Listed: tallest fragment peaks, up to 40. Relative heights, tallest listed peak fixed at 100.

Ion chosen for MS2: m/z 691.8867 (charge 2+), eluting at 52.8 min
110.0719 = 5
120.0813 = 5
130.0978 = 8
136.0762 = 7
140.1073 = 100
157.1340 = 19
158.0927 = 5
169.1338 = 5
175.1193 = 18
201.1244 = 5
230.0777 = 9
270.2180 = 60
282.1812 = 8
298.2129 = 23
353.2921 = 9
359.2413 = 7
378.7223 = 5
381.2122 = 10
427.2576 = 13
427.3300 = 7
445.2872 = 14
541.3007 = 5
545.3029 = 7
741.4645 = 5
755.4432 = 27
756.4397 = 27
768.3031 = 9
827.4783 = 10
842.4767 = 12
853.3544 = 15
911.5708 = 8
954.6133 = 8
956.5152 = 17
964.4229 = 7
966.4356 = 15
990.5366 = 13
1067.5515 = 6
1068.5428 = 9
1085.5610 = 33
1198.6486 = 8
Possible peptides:
- K[Propionyl]LENSPLGEALR	90%
Modified residues: propionylation on K1
Molecular formula: C60H103N17O20
Calculated monoisotopic mass: 1381.7565 Da
Mass error: +1.7 ppm
Intensity explained: 46%
Bond coverage: 8 of 11
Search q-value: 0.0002
Protein: OCIA domain-containing protein 1 (OCIAD1, Q9NX40)
Species: Homo sapiens
Residues the ladder does not order: P6-L7, G8-E9, A10-L11
Peak identities: a2 at 270.2180 | y10 at 1085.5610 | y7 at 755.4432 | b2 at 298.2129 | a1 at 157.1340 | y1 at 175.1193 | y9 at 956.5152 | b3 at 427.2576 | y8 at 842.4767 | y10-NH3 at 1068.5428 | y11 at 1198.6486 | y5 at 545.3029 | y3 at 359.2413 | y10-H2O at 1067.5515 | b4 at 541.3007 | y1-NH3 at 158.0927

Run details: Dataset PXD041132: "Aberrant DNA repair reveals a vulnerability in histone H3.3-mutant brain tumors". Species sampled: Homo sapiens. Recorded for this sample: strain: U2OS; material: cells (histone gel bands from total extract). The proteins underwent trypsin digestion. Precursors were fragmented using HCD; instrument: Q Exactive HF.